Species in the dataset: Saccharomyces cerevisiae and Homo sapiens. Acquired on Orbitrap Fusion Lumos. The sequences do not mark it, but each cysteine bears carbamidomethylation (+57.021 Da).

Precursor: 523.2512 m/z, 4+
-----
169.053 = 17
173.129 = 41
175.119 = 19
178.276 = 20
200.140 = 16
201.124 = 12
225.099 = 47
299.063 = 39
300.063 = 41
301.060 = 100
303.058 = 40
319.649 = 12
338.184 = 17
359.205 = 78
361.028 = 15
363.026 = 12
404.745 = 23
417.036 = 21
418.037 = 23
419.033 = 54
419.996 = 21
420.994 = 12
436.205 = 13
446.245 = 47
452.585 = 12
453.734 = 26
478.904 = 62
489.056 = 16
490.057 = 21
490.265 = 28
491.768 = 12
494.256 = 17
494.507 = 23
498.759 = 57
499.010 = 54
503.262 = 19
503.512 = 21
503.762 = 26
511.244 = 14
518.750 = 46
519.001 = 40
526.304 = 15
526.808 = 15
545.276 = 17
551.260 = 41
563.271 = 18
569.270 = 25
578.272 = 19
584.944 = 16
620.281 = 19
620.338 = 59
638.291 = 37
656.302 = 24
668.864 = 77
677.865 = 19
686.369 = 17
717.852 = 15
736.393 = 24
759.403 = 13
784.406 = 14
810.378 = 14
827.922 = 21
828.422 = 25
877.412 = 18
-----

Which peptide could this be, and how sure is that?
{"HSLSGSSPGMKDIPRT(ph)PSR": "fairly confident"}

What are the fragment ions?
173.129 is internal SL-CO; 175.119 is y1; 201.124 is internal SL; 225.099 is b2; 319.649 is b7-H2O++; 338.184 is b3; 359.205 is y3; 404.745 is y7-H3PO4++; 453.734 is y7++; 478.904 is y12+++; 498.759 is precursor-H3PO4++++; 499.010 is precursor-H3PO4++++ isotope; 511.244 is y8++; 518.750 is precursor-H2O++++; 519.001 is precursor-NH3++++; 526.304 is y9-H3PO4++; 526.808 is y9-H3PO4++ isotope; 551.260 is b6-H2O; 569.270 is b6; 584.944 is y16+++; 620.338 is y11-H3PO4++; 638.291 is b7-H2O; 656.302 is b7; 668.864 is y12-H3PO4++; 717.852 is y12++; 784.406 is y15-H3PO4++; 810.378 is b9; 827.922 is y16-H3PO4++; 828.422 is y16-H3PO4++ isotope

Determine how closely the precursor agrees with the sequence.
Theory gives m/z 523.2517; the error is then -0.9 ppm.

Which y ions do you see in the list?
y1, y3, y7, y8, y12 and y16.